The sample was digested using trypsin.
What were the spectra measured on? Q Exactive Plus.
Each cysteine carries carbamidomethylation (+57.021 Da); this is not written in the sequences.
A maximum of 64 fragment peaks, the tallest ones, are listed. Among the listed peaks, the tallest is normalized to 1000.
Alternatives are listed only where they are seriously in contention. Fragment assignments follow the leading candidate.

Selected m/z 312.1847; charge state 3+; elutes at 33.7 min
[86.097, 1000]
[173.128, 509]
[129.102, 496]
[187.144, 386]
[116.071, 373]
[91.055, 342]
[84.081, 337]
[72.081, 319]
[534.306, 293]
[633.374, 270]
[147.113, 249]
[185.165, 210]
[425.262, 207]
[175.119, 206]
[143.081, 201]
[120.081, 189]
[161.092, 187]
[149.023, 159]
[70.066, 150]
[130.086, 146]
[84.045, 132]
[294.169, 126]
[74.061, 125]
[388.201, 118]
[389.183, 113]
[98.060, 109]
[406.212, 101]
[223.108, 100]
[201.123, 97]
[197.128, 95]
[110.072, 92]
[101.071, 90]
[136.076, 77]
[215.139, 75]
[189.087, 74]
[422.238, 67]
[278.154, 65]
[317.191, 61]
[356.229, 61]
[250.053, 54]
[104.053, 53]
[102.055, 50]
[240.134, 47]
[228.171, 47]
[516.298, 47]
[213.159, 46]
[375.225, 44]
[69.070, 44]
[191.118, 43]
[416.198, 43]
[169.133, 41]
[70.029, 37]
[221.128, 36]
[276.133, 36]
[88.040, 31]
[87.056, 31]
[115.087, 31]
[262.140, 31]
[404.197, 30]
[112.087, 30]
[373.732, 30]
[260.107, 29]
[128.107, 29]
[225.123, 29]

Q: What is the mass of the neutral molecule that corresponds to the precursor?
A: From (m/z − 1.00728) × 3 we get 933.532 Da.

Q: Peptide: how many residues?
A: Its length is 8 residues.

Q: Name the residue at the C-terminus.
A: Residue: lysine (K).

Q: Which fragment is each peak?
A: {"Imm-V": 72.081, "y1^2+": 74.061, "Imm-Q-17": 84.045, "Imm-K-17": 84.081, "Imm-L/I": 86.097, "Imm-Q": 101.071, "Imm-M": 104.053, "y1-18": 129.102, "y1-17": 130.086, "y1": 147.113, "a2": 161.092, "b2": 189.087, "y2": 278.154, "y5^2+": 317.191, "internal-VKQ": 356.229, "y6^2+": 373.732, "y3-18": 388.201, "y3-17": 389.183, "y3": 406.212, "y4-18": 516.298, "y4": 534.306, "y5": 633.374}

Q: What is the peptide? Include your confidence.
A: STIVKQMK
Assignment confidence: 0.99

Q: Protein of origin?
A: Guanine nucleotide-binding protein G(i) subunit alpha-3 (Gnai3, Q9DC51), residues 47 to 54; number of other genes with the same peptide: 7.

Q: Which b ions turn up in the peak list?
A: b2.